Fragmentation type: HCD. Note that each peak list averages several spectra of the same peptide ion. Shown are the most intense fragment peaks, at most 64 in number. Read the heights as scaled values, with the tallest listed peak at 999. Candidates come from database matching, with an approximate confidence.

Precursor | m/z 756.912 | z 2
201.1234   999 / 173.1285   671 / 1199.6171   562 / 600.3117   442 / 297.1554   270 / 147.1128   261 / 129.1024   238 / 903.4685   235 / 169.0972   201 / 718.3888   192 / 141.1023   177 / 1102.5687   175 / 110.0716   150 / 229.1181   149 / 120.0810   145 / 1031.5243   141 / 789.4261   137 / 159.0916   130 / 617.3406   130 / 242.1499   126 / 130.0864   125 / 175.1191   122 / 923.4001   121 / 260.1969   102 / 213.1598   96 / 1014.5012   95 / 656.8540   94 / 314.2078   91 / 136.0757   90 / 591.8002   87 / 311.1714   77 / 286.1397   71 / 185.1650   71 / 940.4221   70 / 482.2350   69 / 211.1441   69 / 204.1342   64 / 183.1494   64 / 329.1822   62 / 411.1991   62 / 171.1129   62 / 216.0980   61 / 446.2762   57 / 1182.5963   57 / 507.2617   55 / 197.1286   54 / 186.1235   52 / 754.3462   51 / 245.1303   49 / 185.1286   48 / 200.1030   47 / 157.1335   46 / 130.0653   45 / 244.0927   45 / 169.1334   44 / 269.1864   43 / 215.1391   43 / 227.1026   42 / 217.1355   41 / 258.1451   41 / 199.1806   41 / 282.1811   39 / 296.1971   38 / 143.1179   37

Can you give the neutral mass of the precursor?
1511.809 Da, obtained as 2 × (m/z − 1.00728).

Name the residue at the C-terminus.
Residue: lysine (K).

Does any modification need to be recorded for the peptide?
None to report.

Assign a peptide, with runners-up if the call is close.
SLLPAQNATGNWIK
Estimated confidence: 99%
Other contenders: -

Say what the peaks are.
| m/z | ion |
|---|---|
| 129.1024 | y1-18 |
| 130.0864 | y1-17 |
| 141.1023 | internal PA-28 |
| 147.1128 | y1 |
| 159.0916 | W immonium |
| 169.0972 | internal PA |
| 173.1285 | a2 |
| 183.1494 | internal LP-28 |
| 200.1030 | internal AQ |
| 201.1234 | b2 |
| 211.1441 | internal LP |
| 260.1969 | y2 |
| 282.1811 | internal LPA |
| 296.1971 | b3-18 |
| 297.1554 | internal PAQ |
| 314.2078 | b3 |
| 411.1991 | internal PAQN |
| 446.2762 | y3 |
| 482.2350 | internal PAQNA |
| 507.2617 | y9-18^2 |
| 591.8002 | y11-17^2 |
| 600.3117 | y11^2 |
| 617.3406 | y5 |
| 656.8540 | y12^2 |
| 718.3888 | y6 |
| 789.4261 | y7 |
| 903.4685 | y8 |
| 1014.5012 | y9-17 |
| 1031.5243 | y9 |
| 1102.5687 | y10 |
| 1182.5963 | y11-17 |
| 1199.6171 | y11 |